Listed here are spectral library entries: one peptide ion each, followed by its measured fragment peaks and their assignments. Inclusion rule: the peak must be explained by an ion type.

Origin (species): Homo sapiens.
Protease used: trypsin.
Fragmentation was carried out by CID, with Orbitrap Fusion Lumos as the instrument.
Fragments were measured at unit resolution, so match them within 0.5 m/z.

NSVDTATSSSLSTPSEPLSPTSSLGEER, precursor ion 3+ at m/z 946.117
488.39	5	y9++
490.21	4	y4
531.70	4	y10++
636.80	19	y12++
689.33	3	b7
690.33	4	y6
777.39	5	y7
793.78	100	y15++
844.23	31	y16++
887.36	10	y17++
931.59	4	b19++
975.48	23	y9
976.49	13	y9 M+1
987.82	9	y19++
1062.47	12	y10
1063.43	14	b11
1064.47	4	b11 M+1
1074.85	10	y21++
1125.45	10	y22++
1132.49	3	b12-H2O
1150.51	8	b12
1160.79	3	y23++
1233.51	12	b13-H2O
1251.46	12	b13
1252.48	9	b13 M+1
1272.67	12	y12
1273.65	11	y12 M+1
1564.68	9	b16
1565.65	9	b16 M+1
Estimated confidence: 99%

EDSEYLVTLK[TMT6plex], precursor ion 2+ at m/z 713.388
376.27	73	y1
489.43	43	y2
590.42	100	y3
606.23	11	b5-H2O
624.27	11	b5
689.41	57	y4
690.59	13	y4 M+1
704.44	23	p-H2O++
719.29	8	b6-H2O
737.29	20	b6
802.57	22	y5
808.41	7	a7
818.38	18	b7-H2O
819.57	10	b7-H2O M+1
836.30	50	b7
837.27	4	b7 M+1
919.40	12	b8-H2O
937.36	20	b8
965.59	8	y6
1032.44	32	b9-H2O
1050.47	32	b9
Estimated confidence: 99%

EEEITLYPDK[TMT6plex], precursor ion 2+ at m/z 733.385
376.26	3	y1
491.30	2	y2
501.25	2	b4
584.27	7	b5-H2O
588.37	100	y3
602.29	6	b5
687.35	3	a6
697.31	21	b6-H2O
715.38	28	b6
716.50	2	b6 M+1
724.38	2	p-H2O++
751.43	63	y4
752.46	2	y4 M+1
850.38	4	a7
860.36	23	b7-H2O
864.50	10	y5
878.42	50	b7
879.42	2	b7 M+1
965.56	14	y6
1078.62	3	y7
Estimated confidence: 99%

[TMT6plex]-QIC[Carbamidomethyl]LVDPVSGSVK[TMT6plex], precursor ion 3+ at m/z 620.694
376.29	100	y1
377.29	26	y1 M+1
442.99	14	y7-H2O++
452.08	31	y7++
475.36	18	y2
476.34	5	y2 M+1
509.52	14	y8++
528.61	33	b7++
562.38	12	y3
577.59	22	b8++
601.41	8	y4-H2O
602.43	8	y4-NH3
684.83	16	b11-H2O++ or b11-NH3++
688.47	7	y5-H2O
706.43	17	y5
843.52	22	b5
902.56	3	y7
958.51	29	b6
Estimated confidence: 99%